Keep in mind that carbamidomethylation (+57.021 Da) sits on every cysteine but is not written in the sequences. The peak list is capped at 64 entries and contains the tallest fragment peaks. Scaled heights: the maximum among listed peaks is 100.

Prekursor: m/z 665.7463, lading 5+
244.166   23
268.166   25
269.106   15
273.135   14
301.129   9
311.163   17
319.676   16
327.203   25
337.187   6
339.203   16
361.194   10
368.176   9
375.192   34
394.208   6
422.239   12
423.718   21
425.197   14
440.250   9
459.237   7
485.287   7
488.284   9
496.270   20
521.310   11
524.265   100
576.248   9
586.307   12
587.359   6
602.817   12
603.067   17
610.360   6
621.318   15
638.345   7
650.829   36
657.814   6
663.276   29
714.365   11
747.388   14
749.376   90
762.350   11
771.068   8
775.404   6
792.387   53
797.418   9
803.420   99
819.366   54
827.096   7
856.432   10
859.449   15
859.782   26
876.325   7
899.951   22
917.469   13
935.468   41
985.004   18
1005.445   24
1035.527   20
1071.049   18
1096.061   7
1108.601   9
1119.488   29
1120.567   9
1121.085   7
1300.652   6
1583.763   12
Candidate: MHVGVPQPAPAVATVASKPADEPSRPAATGSEAK
Probability correct: 99%
Close rivals: -
Intensity explained: 69%
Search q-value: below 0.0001
Precursor neutral mass: 3323.695 Da
Fragment ions: 268.166 [internal PAV] | 269.106 [b2] | 311.163 [b6 2+] | 337.187 [internal PAPA] | 339.203 [internal APAV] | 368.176 [b3] | 375.192 [b7 2+] | 394.208 [internal PQPA] | 422.239 [internal VPQP] | 423.718 [b8 2+] | 425.197 [b4] | 440.250 [internal PAVAT] | 459.237 [b9 2+] | 496.270 [a5] | 524.265 [b5] | 586.307 [y12 2+] | 621.318 [b6] | 650.829 [y13 2+] | 714.365 [y22 3+] | 747.388 [y23 3+] | 749.376 [b7] | 771.068 [y24 3+] | 792.387 [y16 2+] | 803.420 [y25 3+] | 827.096 [y26 3+] | 856.432 [y17 2+] | 859.449 [y27 3+] | 859.782 [y27 3+ M+1] | 899.951 [y18 2+] | 917.469 [b9] | 935.468 [y19 2+] | 985.004 [y20 2+] | 1035.527 [y21 2+] | 1071.049 [y22 2+] | 1300.652 [y13] | 1583.763 [y16]
Looks chimeric with: LVNWGVSGCDPK, charge 2, m/z 666.32; its peaks: 244.166 [y2] | 327.203 [b3] | 576.248 [y5] | 663.276 [y6] | 762.350 [y7] | 819.366 [y8] | 1005.445 [y9] | 1119.488 [y10]

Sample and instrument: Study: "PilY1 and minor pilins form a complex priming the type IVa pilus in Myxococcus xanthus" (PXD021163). In terms of species, the sample is from Myxococcus xanthus DK 1622. Conditions of this sample: strain: DK1622 derivative. Proteolysis: trypsin. MS instrument: Q Exactive.